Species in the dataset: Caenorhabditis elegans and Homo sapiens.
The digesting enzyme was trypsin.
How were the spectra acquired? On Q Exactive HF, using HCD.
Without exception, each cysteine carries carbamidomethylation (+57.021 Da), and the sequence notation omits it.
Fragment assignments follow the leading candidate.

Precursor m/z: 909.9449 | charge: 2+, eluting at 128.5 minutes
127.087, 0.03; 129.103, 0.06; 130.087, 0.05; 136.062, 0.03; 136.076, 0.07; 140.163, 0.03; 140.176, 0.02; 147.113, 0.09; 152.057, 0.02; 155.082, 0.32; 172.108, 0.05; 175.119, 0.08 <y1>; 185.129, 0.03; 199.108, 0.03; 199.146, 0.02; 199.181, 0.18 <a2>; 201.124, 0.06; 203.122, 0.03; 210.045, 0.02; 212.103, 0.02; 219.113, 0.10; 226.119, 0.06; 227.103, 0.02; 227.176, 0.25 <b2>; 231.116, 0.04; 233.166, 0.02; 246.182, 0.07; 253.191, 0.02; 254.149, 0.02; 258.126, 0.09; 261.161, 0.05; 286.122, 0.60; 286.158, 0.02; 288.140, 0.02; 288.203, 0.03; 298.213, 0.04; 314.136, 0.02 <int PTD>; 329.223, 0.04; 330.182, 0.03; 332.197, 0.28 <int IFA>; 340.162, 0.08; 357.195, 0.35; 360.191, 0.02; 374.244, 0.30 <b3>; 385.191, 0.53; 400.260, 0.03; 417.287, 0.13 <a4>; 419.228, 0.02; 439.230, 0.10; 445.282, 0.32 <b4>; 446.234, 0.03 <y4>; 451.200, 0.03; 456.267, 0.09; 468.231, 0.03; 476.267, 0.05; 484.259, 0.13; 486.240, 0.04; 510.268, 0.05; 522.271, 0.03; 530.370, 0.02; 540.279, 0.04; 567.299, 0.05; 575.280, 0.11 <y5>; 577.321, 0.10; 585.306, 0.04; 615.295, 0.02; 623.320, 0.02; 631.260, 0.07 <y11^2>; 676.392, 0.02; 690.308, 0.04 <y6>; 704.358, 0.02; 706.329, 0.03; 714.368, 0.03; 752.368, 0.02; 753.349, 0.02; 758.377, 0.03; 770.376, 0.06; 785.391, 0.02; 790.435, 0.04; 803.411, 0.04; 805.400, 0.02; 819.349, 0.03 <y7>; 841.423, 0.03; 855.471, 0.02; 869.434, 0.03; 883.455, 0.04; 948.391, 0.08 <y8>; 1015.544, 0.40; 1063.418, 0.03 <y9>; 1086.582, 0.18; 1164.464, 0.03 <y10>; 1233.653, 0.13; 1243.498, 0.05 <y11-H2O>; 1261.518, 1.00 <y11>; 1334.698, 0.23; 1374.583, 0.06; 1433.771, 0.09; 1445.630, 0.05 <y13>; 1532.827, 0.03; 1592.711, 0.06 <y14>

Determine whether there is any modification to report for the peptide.
No, none to report.

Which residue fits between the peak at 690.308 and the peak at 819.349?
The residue matching the gap of 129.041 is glutamate (E), residue mass 129.043.

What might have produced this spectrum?
IIFAIPTDEEDEAAER [very high]

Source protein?
Skp1-related protein (skr-9, G5EFA9, Caenorhabditis elegans), residues 154 to 169; it is shared, with other genes numbering 2.

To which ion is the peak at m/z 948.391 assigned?
m/z 948.391: y8, the last 8 residues (EEDEAAER), charge 1+.

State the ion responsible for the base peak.
The identity of the m/z 1261.518 peak is y11: the last 11 residues (PTDEEDEAAER), charge 1+.